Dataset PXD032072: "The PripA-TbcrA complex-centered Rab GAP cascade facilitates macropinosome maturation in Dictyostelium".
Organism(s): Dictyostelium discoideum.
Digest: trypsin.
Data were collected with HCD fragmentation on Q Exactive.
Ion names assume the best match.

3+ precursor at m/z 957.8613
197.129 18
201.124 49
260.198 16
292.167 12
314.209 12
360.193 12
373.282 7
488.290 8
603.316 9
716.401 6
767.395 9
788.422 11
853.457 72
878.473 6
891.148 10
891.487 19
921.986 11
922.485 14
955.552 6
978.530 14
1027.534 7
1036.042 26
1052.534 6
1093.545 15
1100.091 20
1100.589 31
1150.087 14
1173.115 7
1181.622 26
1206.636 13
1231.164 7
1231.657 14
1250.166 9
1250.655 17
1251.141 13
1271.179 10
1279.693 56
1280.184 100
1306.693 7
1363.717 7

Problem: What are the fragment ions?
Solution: 201.124 = b2 | 260.198 = y2 | 314.209 = b3 | 360.193 = internal PVY | 373.282 = y3 | 488.290 = internal PVYK | 603.316 = internal PVYKD | 716.401 = internal PVYKDL | 853.457 = y22^3+ | 878.473 = y15^2+ | 891.148 = y23^3+ | 891.487 = y23^3+ iso1 | 921.986 = y16^2+ | 922.485 = y16^2+ iso1 | 955.552 = y8 | 978.530 = y17^2+ | 1027.534 = y18-NH3^2+ | 1036.042 = y18^2+ | 1100.091 = y19^2+ | 1100.589 = y19^2+ iso1 | 1173.115 = y20-NH3^2+ | 1181.622 = y20^2+ | 1231.164 = y21^2+ | 1231.657 = y21^2+ iso1 | 1271.179 = y22-NH3^2+ | 1279.693 = y22^2+ | 1280.184 = y22^2+ iso1 | 1306.693 = b23^2+

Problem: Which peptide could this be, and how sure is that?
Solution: SLLPVYKDLSGNEESKRPENLEILK, 99%